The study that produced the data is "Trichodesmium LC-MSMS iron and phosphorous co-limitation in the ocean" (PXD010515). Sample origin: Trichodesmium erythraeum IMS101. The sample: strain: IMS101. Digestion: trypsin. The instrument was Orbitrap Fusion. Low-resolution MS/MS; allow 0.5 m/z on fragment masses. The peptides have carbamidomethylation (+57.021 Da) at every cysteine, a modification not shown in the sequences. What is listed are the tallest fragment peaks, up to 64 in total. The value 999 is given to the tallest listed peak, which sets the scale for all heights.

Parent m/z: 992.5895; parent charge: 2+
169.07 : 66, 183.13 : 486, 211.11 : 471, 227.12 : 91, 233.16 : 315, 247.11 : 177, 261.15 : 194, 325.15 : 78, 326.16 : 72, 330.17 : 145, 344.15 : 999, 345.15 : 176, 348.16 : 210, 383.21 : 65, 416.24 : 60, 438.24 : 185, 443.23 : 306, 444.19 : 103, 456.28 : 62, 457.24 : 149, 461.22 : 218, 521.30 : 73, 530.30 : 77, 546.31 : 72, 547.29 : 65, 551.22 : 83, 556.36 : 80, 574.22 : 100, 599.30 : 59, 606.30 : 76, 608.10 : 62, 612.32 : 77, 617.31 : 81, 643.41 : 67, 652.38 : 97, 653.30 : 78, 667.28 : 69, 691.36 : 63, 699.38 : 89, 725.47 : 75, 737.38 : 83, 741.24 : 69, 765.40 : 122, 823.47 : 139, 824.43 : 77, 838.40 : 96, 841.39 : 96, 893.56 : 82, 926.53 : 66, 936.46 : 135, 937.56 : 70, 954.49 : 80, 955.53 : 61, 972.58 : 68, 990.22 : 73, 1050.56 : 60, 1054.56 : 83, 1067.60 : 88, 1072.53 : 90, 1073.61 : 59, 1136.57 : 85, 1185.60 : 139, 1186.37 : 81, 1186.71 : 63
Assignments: 233.16 (a2) | 247.11 (y2) | 261.15 (b2) | 330.17 (b3-H2O) | 344.15 (y3) | 348.16 (b3) | 443.23 (b4-H2O) | 444.19 (b4-H2O M+1) | 457.24 (y4) | 461.22 (b4) | 546.31 (a5) | 556.36 (b5-H2O) | 574.22 (b5) | 643.41 (b6-H2O) | 1054.56 (b10-H2O) | 1072.53 (b10) | 1073.61 (b10 M+1) | 1185.60 (b11)
Peptide matches:
1. FISLISSKPVIQTLLPLD [99%]
PTMs: none; Formula: C94H158N20O26; Cleavages seen: 9 of 17; Source protein: ATP synthase gamma chain (atpG, Q112Z7); Protein's organism: Trichodesmium erythraeum; Neutral mass: 1983.164 Da; Termini: one end was not made by the enzyme